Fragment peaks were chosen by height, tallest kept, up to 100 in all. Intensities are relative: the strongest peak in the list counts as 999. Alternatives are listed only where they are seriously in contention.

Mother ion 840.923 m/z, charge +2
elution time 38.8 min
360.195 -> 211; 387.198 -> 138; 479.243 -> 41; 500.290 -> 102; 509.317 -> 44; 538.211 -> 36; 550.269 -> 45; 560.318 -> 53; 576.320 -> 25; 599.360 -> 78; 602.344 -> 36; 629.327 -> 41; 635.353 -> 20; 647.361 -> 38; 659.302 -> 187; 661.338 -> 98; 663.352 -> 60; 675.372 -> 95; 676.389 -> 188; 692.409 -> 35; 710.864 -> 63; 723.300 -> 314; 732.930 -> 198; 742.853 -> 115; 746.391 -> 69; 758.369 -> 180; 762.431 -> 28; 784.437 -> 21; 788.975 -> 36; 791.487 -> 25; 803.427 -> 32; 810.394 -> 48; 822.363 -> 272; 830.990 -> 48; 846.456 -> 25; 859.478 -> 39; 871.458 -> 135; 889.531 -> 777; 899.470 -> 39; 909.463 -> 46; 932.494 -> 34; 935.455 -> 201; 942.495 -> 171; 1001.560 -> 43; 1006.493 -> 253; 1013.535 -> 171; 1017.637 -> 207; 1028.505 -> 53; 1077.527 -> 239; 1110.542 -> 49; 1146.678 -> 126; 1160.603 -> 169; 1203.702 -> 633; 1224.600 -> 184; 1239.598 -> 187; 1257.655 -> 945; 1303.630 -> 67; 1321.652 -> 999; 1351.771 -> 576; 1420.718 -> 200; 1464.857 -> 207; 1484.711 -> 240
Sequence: PVYPFAAIVGQDEM(ox)K
Match confidence: 99%
Mods: oxidation on M14
Elemental formula: C77H117N17O23S
Calculated monoisotopic mass: 1679.8229 Da
Share of listed intensity explained: 58%
Cleavages seen: 9 of 14
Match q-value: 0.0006
Neutral mass: 1679.831 Da
Peak annotations:
m/z 538.211: y4+
m/z 723.300: y6+
m/z 822.363: y7+
m/z 935.455: y8+
m/z 1006.493: y9+
m/z 1077.527: y10+
m/z 1224.600: y11+
m/z 1321.652: y12+
m/z 661.338: y12++
m/z 1484.711: y13+
m/z 742.853: y13++
m/z 360.195: b3+
m/z 746.391: b7+
m/z 859.478: b8+
m/z 659.302: y6-CH4SO+
m/z 758.369: y7-CH4SO+
m/z 871.458: y8-CH4SO+
m/z 942.495: y9-CH4SO+
m/z 1013.535: y10-CH4SO+
m/z 1160.603: y11-CH4SO+
m/z 1257.655: y12-CH4SO+
m/z 1303.630: y12-H2O+
m/z 629.327: y12-CH4SO++
m/z 1420.718: y13-CH4SO+
m/z 710.864: y13-CH4SO++
m/z 500.290: PFAAI internal
m/z 599.360: PFAAIV internal

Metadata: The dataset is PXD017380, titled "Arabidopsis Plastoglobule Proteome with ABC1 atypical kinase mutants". Species of origin: Arabidopsis thaliana. Recorded for this sample: strain: Col-0; time: 2.5 weeks growth; medium: soil, 16 hour photoperiod. Peptides were produced with trypsin as the protease. Instrument of acquisition: Q Exactive.